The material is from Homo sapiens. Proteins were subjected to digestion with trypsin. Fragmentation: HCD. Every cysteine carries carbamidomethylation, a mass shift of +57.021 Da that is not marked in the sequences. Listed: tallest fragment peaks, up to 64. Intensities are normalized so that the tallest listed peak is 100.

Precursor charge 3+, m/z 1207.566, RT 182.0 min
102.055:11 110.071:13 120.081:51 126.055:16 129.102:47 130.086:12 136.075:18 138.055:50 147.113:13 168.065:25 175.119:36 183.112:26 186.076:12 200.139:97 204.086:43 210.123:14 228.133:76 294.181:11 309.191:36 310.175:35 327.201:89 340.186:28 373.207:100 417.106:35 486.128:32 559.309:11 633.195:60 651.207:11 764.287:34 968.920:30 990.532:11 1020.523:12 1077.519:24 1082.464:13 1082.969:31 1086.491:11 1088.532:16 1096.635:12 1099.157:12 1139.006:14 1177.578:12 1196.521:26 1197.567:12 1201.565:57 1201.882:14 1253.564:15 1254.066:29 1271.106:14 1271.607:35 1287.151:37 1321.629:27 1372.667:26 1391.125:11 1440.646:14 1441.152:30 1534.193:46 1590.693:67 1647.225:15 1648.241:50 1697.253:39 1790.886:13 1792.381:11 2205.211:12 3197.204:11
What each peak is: 102.055 = imm. E, 136.075 = imm. Y, 175.119 = y1, 200.139 = a2, 210.123 = b2-H2O, 228.133 = b2, 309.191 = b3-H2O, 310.175 = b3-NH3, 327.201 = b3, 1082.464 = y18^2, 1082.969 = y18^2 13C, 1139.006 = y19^2, 1196.521 = y20^2, 1201.565 = precursor-NH3^3, 1590.693 = y27^2, 1647.225 = y28^2
Shortlist:
1. QVVIDGETCLLDILDTAGQEEYSAMRDQYMR isolated at M+1 - 0.60
Measured neutral mass: 3619.676 Da (M+1 peak)